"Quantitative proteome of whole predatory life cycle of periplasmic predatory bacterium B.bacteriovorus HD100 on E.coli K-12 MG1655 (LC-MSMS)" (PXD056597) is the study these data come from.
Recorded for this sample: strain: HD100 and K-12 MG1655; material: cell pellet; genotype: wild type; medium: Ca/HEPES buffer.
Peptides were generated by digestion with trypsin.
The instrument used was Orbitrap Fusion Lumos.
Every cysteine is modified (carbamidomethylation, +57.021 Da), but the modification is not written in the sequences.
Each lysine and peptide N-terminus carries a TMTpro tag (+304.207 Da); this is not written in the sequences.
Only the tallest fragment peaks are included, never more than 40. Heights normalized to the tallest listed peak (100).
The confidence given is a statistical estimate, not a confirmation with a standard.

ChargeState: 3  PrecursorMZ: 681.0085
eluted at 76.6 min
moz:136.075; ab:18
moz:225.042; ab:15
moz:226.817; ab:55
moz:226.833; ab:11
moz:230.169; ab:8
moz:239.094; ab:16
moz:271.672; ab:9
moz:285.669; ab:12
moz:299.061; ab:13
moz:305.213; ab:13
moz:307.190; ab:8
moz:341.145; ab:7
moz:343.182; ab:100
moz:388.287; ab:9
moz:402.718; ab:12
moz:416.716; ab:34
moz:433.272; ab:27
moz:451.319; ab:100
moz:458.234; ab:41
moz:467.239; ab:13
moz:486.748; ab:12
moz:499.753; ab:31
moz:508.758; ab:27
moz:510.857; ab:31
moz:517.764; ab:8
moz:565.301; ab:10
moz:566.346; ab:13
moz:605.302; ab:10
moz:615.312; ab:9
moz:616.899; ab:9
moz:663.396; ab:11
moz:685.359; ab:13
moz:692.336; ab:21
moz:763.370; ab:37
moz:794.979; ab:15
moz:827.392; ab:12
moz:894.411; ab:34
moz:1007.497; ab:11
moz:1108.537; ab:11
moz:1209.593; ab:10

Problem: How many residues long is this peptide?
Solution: The peptide has 15 residues.

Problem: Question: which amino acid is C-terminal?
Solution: Arginine (R).

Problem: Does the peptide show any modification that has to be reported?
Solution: None to report.

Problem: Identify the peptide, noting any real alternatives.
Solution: QHDFTTLMASFGPER
Confidence in the match: 0.99
Could also be: none

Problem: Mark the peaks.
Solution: 458.234 = y_4, 605.302 = y_5, 692.336 = y_6, 763.370 = y_7, 894.411 = y_8, 1007.497 = y_9, 1108.537 = y_10, 1209.593 = y_11, 433.272 = b_1, 285.669 = b_2(2+), 685.359 = b_3, 343.182 = b_3(2+), 416.716 = b_4(2+), 467.239 = b_5(2+), 517.764 = b_6(2+), 508.758 = b_6-18(2+), 565.301 = b_7-18(2+), 305.213 = intact tag